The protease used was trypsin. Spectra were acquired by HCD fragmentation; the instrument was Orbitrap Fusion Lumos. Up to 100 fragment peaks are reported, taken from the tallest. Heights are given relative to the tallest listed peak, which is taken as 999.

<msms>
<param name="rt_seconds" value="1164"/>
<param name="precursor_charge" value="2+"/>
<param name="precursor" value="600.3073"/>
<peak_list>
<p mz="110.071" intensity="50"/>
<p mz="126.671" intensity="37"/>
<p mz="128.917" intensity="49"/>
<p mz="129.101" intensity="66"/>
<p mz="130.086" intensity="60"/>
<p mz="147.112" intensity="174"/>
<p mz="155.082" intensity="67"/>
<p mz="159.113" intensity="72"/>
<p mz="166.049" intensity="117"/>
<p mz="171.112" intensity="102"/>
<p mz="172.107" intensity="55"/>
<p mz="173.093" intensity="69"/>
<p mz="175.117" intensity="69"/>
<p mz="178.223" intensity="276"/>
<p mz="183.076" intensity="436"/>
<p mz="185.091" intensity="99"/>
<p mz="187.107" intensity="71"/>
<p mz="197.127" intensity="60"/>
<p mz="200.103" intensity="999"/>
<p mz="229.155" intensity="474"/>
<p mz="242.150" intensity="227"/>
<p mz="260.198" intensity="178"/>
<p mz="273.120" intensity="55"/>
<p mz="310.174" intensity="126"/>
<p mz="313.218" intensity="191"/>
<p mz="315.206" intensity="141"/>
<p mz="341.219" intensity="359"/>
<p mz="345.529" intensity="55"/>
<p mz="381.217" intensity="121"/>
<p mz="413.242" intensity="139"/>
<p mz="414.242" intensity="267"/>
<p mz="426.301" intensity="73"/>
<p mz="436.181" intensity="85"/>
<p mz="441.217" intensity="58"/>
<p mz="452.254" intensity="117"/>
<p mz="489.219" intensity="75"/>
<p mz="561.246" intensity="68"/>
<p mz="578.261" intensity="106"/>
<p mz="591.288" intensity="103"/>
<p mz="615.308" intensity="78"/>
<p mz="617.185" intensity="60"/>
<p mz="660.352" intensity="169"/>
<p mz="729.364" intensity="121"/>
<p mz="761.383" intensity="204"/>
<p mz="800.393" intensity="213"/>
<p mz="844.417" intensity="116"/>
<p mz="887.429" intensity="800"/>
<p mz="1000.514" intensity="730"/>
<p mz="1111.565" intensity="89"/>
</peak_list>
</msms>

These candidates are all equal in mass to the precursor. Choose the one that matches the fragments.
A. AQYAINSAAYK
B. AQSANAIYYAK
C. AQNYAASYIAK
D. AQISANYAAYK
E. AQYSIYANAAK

D, i.e. AQISANYAAYK. b and y ions that find a matching peak: 6 for A, 4 for B, 3 for C, 10 for D and 3 for E.

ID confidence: very strong, 99%
Explained peaks: y1 (147.11) | y2 (310.17) | y3 (381.22) | y4 (452.25) | y5 (615.31) | y6 (729.36) | y7 (800.39) | y8 (887.43) | y9 (1000.51) | b2 (200.10) | y1-H2O (129.10) | y1-NH3 (130.09) | b2-NH3 (183.08) | a2 (172.11) | int QI (242.15) | int SAN (273.12) | int SANY (436.18)